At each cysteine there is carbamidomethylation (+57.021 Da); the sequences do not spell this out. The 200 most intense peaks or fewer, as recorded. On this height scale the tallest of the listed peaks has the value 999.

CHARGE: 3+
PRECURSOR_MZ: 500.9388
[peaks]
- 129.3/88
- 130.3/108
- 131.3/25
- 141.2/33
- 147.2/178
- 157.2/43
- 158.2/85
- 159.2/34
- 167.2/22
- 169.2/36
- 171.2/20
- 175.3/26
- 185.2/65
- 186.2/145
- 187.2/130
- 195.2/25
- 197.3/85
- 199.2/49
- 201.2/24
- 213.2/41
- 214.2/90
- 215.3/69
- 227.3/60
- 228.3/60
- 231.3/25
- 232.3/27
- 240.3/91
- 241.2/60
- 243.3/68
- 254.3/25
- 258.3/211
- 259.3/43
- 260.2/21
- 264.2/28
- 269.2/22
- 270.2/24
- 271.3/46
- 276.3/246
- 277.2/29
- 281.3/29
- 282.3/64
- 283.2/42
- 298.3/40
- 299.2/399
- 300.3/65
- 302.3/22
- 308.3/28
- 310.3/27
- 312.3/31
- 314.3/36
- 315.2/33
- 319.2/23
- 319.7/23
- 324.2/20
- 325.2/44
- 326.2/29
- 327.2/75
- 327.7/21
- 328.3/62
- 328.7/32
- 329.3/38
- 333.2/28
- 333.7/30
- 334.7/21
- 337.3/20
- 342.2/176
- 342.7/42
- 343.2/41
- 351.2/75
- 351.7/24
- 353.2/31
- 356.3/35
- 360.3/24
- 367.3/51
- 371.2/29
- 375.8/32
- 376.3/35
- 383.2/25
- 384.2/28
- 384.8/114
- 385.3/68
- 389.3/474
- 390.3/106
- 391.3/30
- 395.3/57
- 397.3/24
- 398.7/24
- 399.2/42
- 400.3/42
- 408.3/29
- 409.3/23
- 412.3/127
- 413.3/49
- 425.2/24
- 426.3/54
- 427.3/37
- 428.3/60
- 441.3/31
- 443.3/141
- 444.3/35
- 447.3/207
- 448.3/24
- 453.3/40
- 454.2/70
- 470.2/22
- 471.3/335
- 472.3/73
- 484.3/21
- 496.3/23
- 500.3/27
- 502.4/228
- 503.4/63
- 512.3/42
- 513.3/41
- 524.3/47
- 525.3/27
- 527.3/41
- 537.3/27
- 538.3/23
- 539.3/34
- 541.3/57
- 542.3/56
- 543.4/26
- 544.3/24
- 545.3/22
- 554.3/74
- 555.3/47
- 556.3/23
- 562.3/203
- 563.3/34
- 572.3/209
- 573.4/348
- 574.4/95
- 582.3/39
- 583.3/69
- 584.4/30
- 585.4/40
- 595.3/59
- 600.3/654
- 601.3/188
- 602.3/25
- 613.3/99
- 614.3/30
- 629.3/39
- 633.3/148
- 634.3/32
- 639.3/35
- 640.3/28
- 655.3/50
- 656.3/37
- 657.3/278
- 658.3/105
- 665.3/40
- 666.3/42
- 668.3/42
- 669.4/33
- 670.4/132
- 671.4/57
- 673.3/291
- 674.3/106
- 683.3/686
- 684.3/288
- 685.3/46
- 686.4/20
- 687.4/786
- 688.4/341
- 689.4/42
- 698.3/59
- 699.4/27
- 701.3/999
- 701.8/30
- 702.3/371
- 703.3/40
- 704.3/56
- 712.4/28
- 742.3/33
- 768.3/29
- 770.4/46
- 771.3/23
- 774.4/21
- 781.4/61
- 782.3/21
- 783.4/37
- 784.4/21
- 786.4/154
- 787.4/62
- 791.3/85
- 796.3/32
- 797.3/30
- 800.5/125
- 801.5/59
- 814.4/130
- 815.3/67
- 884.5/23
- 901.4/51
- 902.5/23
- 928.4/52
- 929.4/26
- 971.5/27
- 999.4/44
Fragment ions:
  147.2 y1
  276.3 y2
  389.3 y3
  573.4 y5
  687.4 y6
  800.5 y7
  214.2 b2
  342.2 b3
  471.3 b4
  600.3 b5
  701.3 b6
  814.4 b7
  613.3 b11²⁺
  258.3 y2-H2O
  683.3 b6-H2O
  186.2 a2
  443.3 a4
  572.3 a5
  390.3 y3 13C
  472.3 b4 13C
  574.4 y5 13C
  601.3 b5 13C
  684.3 b6-H2O 13C
  688.4 y6 13C
  801.5 y7 13C
  815.3 b7 13C
Call: GRQEETINAILEK - 99%
Mods: none
Calculated monoisotopic mass: 1499.7944 Da
Bonds covered: 10 of 12
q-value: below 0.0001
Organism: Trichodesmium erythraeum
Observed mass: 1499.795 Da
Order not fixed by the main ion series: G1-R2, A9-I10

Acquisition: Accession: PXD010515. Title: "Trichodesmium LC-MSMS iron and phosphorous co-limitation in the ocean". The sample derives from Trichodesmium erythraeum IMS101. Peptides were produced with trypsin as the protease. The data come from Orbitrap Fusion. Fragments were measured at unit resolution, so match them within 0.5 m/z.